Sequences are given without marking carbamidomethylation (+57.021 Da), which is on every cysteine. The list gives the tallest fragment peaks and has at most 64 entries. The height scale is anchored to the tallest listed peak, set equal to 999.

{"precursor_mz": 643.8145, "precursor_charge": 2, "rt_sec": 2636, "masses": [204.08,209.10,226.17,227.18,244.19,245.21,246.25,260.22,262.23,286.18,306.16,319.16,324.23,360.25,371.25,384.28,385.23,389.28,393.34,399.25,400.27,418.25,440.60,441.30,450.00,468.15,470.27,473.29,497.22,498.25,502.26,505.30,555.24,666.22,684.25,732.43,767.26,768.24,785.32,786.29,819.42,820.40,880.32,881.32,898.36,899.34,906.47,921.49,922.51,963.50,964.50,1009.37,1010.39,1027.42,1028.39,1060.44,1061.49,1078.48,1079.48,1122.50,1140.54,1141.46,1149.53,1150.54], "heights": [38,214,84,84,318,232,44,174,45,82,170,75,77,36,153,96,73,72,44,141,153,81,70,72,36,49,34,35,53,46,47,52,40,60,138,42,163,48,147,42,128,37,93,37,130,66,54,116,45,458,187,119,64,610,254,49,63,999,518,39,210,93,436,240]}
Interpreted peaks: y(2) (260.22); y(3) (389.28); y(4) (502.26); y(6) (732.43); y(7) (819.42); y(8) (906.47); y(9) (963.50); y(10) (1078.48); y(11) (1149.53); b(2) (209.10); b(3) (324.23); b(5) (468.15); b(6) (555.24); b(7) (684.25); b(8) (785.32); b(9) (898.36); b(10) (1027.42); b(11) (1140.54); y(3)-H2O (371.25); y(10)-H2O (1060.44); y(10)-NH3 (1061.49); b(3)-H2O (306.16); b(7)-H2O (666.22); b(8)-H2O (767.26); b(9)-H2O (880.32); b(10)-H2O (1009.37); b(11)-H2O (1122.50); b(8)-H2O isotope (768.24); b(8) isotope (786.29); y(7) isotope (820.40); b(9)-H2O isotope (881.32); b(9) isotope (899.34); y(9) isotope (964.50); b(10)-H2O isotope (1010.39); b(10) isotope (1028.39); y(10) isotope (1079.48); b(11) isotope (1141.46); y(11) isotope (1150.54)
Best match: HADGSSETIELK
Match confidence: very high
PTMs: none; Formula: C53H87N15O22; Cleavages seen: 11 of 11; Protein's organism: Bdellovibrio bacteriovorus; Order not shown by the fragments: none

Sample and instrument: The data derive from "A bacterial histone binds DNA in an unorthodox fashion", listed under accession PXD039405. The sample: organism: Bdellovibrio bacteriovorus; material: cells; extract: sucrose gradient top fraction (soluble cytosolic proteins); method: LTQ Orbitrap Velos, CID, 120 min stepped gradient. The protease used was trypsin. Peptides were fragmented with CID. Fragment tolerance: 0.5 m/z.